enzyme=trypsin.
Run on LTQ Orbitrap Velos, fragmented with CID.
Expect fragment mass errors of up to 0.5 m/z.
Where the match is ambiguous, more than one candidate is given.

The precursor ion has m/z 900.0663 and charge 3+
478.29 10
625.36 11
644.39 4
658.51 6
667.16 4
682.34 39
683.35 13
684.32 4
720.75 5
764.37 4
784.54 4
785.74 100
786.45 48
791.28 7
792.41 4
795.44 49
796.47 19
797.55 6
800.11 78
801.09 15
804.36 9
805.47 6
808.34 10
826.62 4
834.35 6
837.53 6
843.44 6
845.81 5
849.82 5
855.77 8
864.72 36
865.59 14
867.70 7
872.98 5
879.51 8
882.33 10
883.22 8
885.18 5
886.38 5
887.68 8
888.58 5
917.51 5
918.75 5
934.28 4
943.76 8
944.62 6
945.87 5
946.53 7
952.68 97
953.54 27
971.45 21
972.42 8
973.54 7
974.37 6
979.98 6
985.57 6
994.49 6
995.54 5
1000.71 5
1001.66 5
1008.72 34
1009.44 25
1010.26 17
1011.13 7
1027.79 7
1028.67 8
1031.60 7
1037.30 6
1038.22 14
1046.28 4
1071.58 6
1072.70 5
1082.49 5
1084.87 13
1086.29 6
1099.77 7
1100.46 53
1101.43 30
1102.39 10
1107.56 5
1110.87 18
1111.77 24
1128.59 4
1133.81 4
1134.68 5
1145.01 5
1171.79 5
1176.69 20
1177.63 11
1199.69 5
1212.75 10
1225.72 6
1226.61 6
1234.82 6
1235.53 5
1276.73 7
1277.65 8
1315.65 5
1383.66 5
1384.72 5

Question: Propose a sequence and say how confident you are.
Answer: VMADDFEYEPWGSYNVIGFMAEK (99%)

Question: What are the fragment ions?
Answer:
  478.29 y4
  625.36 y5
  682.34 y6
  683.35 y6 isotope
  764.37 b13 2+
  795.44 y7
  796.47 y7 isotope
  800.11 y14 2+
  808.34 b7
  864.72 y15 2+
  952.68 b16 2+
  971.45 b8
  972.42 b8 isotope
  1008.72 y9 or b17 2+
  1028.67 b18-H2O 2+
  1082.49 b9-H2O
  1100.46 b9
  1101.43 b9 isotope
  1110.87 b19 2+
  1176.69 b20 2+
  1315.65 y12
  1383.66 b11

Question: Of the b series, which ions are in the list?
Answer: b7, b8, b9, b11, b13, b16, b19 and b20.

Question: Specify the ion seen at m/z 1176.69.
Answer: Identity of m/z 1176.69: b20 2+ - the first 20 residues (VMADDFEYEPWGSYNVIGFM), charge 2+.